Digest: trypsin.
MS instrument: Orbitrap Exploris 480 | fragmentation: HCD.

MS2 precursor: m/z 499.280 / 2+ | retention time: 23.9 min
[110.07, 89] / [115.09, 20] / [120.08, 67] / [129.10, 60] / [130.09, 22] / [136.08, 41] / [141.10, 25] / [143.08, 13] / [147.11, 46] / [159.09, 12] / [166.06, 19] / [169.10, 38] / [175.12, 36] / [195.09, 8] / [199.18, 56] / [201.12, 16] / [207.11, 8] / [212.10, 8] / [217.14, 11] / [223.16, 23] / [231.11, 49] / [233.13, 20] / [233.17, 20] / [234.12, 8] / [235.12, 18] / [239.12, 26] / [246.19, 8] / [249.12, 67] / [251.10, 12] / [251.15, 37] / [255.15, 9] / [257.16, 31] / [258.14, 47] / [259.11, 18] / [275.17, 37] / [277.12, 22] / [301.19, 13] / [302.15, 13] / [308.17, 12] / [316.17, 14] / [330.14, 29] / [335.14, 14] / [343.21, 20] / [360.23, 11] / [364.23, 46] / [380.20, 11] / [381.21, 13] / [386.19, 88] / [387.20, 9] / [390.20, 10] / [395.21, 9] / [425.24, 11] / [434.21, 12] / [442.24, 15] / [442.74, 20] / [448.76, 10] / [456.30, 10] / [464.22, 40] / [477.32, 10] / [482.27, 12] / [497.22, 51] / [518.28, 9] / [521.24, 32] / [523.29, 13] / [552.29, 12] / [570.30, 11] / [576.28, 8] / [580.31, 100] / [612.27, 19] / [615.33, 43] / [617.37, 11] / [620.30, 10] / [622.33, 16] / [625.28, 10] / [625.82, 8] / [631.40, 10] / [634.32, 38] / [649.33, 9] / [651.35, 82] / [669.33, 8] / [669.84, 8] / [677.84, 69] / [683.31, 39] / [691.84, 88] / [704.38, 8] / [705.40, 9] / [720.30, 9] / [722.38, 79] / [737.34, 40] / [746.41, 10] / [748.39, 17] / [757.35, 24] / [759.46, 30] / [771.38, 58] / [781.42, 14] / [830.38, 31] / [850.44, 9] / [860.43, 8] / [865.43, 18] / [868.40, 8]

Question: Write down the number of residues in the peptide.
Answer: Number of residues: 8.

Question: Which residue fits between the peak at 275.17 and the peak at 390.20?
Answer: The difference is 115.03, which corresponds to aspartate (D), residue mass 115.03.

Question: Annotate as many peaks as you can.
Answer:
* 147.11 = y1 +K
* 275.17 = y2 +Q
* 390.20 = y3 +D
* 521.24 = y4 +M
* 634.32 = y5 +I
* 771.38 = y6 +H
* 386.19 = y6++
* 442.74 = y7++ +I
* 364.23 = b3 +LIH
* 477.32 = b4 +I
* 129.10 = y1-H2O
* 130.09 = y1-NH3
* 257.16 = y2-H2O
* 258.14 = y2-NH3
* 199.18 = a2
* 497.22 = int(HIMD)
* 110.07 = imm H

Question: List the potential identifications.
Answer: LIHIMDQK
ID confidence: 99%